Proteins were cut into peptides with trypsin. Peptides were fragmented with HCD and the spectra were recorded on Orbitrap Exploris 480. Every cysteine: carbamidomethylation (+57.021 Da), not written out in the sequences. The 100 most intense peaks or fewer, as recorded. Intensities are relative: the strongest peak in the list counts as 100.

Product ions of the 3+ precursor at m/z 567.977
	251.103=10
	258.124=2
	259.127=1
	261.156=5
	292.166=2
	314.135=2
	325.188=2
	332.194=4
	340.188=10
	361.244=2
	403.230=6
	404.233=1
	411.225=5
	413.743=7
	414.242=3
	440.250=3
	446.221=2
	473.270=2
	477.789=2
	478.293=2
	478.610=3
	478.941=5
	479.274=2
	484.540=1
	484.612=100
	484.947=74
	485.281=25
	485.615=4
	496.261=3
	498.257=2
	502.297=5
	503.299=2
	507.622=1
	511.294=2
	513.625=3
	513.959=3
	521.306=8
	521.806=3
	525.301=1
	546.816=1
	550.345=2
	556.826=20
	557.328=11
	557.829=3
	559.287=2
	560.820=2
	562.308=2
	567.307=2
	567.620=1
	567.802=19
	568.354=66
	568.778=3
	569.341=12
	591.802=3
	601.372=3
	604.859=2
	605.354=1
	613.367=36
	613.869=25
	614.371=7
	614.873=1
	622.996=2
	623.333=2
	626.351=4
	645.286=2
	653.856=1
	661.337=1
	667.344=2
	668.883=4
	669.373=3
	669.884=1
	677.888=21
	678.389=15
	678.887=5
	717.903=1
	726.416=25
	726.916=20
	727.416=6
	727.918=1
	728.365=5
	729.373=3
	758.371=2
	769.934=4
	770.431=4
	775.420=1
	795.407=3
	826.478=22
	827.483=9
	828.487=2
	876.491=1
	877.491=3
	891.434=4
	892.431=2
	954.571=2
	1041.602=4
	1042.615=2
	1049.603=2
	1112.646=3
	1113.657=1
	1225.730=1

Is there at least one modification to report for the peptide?
Negative.

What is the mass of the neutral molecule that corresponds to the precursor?
The value is 1700.909 Da, the product of (m/z − 1.00728) and 3.

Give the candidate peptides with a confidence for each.
YSPELASKPQVVAANK
Estimated confidence: 99%

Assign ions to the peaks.
261.16: y2 +NK | 332.19: y3 +A | 403.23: y4 +A | 502.30: y5 +V | 601.37: y6 +V | 826.48: y8 +PQ | 413.74: y8++ | 954.57: y9 +K | 477.79: y9++ | 1041.60: y10 +S | 521.31: y10++ | 1112.65: y11 +A | 556.83: y11++ | 1225.73: y12 +L | 613.37: y12++ | 677.89: y13++ +E | 726.42: y14++ +P | 484.61: y14+++ | 769.93: y15++ +S | 513.63: y15+++ | 251.10: b2 +YS | 604.86: y12-NH3++ | 668.88: y13-H2O++ | 669.37: y13-NH3++ | 717.90: y14-NH3++ | 562.31: p-NH3+++ | 314.14: int(SPE) | 325.19: int(PQV) | 340.19: int(PEL) | 411.23: int(PELA) | 498.26: int(PELAS) | 626.35: int(PELASK) | 404.23: y4 M+1 | 414.24: y8++ M+1 | 478.29: y9++ M+1 | 484.95: y14+++ M+1 | 485.28: y14+++ M+2 | 485.62: y14+++ M+3 | 503.30: y5 M+1 | 513.96: y15+++ M+1 | 521.81: y10++ M+1 | 557.33: y11++ M+1 | 557.83: y11++ M+2 | 613.87: y12++ M+1 | 614.37: y12++ M+2 | 614.87: y12++ M+3 | 678.39: y13++ M+1 | 678.89: y13++ M+2 | 726.92: y14++ M+1 | 727.42: y14++ M+2 | 727.92: y14++ M+3 | 770.43: y15++ M+1 | 827.48: y8 M+1 | 828.49: y8 M+2 | 1113.66: y11 M+1